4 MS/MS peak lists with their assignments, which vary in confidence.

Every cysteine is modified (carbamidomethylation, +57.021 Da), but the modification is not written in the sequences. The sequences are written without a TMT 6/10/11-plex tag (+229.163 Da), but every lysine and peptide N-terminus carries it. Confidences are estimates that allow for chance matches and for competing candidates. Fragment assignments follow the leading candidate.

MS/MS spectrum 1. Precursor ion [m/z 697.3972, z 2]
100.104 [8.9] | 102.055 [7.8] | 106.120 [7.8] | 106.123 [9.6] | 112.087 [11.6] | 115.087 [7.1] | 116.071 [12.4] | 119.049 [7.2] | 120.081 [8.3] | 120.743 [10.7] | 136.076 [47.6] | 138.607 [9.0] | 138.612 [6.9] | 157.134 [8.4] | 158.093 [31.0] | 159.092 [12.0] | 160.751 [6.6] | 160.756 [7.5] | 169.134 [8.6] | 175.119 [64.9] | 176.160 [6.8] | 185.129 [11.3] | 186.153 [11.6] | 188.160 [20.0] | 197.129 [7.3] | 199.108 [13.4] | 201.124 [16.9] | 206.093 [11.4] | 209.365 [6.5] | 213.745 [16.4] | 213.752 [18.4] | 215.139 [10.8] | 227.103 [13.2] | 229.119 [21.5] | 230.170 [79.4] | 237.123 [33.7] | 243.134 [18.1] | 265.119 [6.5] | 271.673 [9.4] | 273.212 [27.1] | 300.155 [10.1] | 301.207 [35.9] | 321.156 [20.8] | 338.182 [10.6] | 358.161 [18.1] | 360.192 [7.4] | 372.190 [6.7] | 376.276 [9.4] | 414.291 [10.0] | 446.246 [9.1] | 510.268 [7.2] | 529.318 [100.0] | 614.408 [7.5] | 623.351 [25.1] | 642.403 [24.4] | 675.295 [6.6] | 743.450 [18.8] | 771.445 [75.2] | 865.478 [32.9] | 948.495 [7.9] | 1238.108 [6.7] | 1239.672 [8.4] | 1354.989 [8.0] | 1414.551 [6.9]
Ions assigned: {"175.119": "y1 +R", "338.182": "y2 +Y", "510.268": "y4 +AT", "623.351": "y5 +I", "865.478": "y7 +LE", "301.207": "b1 +A", "414.291": "b2 +L", "529.318": "b3 +D", "642.403": "b4 +L", "771.445": "b5 +E", "158.093": "y1-NH3", "321.156": "y2-NH3", "273.212": "a1", "614.408": "a4", "743.450": "a5", "157.134": "int(IA-CO)", "185.129": "int(IA)", "201.124": "int(LD-CO)", "215.139": "int(LE-CO)", "229.119": "int(LD)", "237.123": "int(TY-CO)", "243.134": "int(LE)", "265.119": "int(TY)", "358.161": "int(DLE)", "102.055": "E immonium", "112.087": "R-NH3 immonium", "136.076": "Y immonium", "230.170": "intact tag"}
Leading candidate: ALDLEIATYR
Match probability: 0.50
Other contenders: ALDIEIATYR (prob. 0.50)
Leucine and isoleucine cannot be told apart here.

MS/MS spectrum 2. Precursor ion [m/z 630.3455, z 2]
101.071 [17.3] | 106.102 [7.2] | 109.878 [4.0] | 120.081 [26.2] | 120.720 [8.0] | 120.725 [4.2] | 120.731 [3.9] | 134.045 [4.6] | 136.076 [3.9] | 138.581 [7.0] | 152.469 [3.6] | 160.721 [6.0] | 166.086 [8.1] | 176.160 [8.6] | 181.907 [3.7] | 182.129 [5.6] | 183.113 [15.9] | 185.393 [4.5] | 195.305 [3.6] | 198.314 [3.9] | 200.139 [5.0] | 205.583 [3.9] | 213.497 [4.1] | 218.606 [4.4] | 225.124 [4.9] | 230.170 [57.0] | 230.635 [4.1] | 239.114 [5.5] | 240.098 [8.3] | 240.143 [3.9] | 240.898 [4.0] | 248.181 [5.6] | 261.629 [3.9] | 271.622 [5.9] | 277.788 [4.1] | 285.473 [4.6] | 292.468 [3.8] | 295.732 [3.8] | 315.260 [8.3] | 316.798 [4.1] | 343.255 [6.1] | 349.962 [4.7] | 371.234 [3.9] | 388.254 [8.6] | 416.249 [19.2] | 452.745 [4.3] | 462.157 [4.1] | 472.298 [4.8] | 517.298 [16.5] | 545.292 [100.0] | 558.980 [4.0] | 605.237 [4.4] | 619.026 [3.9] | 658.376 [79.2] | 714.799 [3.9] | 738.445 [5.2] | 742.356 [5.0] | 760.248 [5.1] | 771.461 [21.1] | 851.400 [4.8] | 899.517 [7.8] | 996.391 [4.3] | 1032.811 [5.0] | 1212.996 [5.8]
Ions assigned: {"134.045": "y1 +D", "416.249": "b1 +W", "545.292": "b2 +E", "658.376": "b3 +L", "771.461": "b4 +L", "899.517": "b5 +Q", "388.254": "a1", "517.298": "a2", "101.071": "Q immonium", "230.170": "intact tag"}
Leading candidate: WELLQQVD
Match probability: 0.95
Protein match: Keratin, type II cytoskeletal 1 (KRT1, P04264)
Protein's organism: Homo sapiens
Specificity: one end was not made by the enzyme

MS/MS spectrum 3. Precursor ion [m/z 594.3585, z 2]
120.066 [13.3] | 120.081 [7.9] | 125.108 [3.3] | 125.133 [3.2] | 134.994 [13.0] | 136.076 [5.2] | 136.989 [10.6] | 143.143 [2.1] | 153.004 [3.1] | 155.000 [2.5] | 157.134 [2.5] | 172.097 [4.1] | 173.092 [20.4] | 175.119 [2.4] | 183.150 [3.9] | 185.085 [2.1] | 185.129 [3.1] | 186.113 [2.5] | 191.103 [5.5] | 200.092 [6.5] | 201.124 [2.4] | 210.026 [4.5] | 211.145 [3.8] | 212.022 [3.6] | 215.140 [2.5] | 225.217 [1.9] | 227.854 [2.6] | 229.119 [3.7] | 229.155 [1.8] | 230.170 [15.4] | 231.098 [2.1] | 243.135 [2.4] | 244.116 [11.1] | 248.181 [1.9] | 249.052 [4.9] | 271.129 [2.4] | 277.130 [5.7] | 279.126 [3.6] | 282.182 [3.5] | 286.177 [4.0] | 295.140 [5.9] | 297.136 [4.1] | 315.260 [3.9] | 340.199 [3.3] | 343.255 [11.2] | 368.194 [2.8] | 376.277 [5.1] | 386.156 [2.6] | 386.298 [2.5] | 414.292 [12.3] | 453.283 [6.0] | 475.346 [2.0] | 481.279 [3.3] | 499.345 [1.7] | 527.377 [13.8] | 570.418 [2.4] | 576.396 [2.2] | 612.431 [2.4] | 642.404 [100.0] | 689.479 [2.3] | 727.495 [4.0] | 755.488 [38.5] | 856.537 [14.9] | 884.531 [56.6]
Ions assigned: {"120.066": "y1 +T", "191.103": "y2 +A", "343.255": "b1 +L", "414.292": "b2 +A", "527.377": "b3 +L", "642.404": "b4 +D", "755.488": "b5 +L", "884.531": "b6 +E", "173.092": "y2-H2O", "286.177": "y3-H2O", "315.260": "a1", "386.298": "a2", "727.495": "a5", "856.537": "a6", "157.134": "int(AL-CO)", "185.129": "int(AL)", "201.124": "int(LD-CO)", "215.140": "int(LE-CO)", "229.119": "int(LD)", "243.135": "int(LE)", "230.170": "intact tag"}
Leading candidate: LALDLEIAT
Match probability: 0.50
Other contenders: LALDIEIAT (prob. 0.50)
Leucine and isoleucine cannot be told apart here.

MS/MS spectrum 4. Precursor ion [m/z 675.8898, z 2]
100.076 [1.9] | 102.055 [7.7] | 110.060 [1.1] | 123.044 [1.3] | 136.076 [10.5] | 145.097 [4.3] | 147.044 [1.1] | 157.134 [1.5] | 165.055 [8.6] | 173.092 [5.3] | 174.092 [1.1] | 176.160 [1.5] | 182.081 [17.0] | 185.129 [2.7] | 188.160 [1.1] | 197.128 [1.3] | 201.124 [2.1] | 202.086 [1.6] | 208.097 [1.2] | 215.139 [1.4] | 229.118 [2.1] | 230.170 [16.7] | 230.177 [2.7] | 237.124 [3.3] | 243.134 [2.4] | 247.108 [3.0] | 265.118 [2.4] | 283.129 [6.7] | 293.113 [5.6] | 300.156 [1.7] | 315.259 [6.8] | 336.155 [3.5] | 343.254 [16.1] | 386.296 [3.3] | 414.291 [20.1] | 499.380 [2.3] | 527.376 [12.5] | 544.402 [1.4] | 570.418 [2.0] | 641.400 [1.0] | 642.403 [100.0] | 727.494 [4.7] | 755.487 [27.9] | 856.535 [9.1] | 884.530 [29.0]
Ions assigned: {"182.081": "y1 +Y", "283.129": "y2 +T", "343.254": "b1 +L", "414.291": "b2 +A", "527.376": "b3 +L", "642.403": "b4 +D", "755.487": "b5 +L", "884.530": "b6 +E", "265.118": "y2-H2O", "336.155": "y3-H2O", "315.259": "a1", "386.296": "a2", "499.380": "a3", "727.494": "a5", "856.535": "a6", "145.097": "int(AT-CO)", "157.134": "int(AL-CO)", "173.092": "int(AT)", "185.129": "int(AL)", "201.124": "int(LD-CO)", "215.139": "int(LE-CO)", "229.118": "int(LD)", "243.134": "int(LE)", "300.156": "int(ALD)", "102.055": "E immonium", "136.076": "Y immonium", "230.170": "intact tag"}
Leading candidate: LALDLEIATY
Match probability: 0.50
Other contenders: LALDIEIATY (prob. 0.50)
Leucine and isoleucine cannot be told apart here.

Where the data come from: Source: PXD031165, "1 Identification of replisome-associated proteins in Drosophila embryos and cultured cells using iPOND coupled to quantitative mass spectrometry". The specimen is from Drosophila melanogaster. Protein cleavage by trypsin. How were the ions fragmented? By HCD.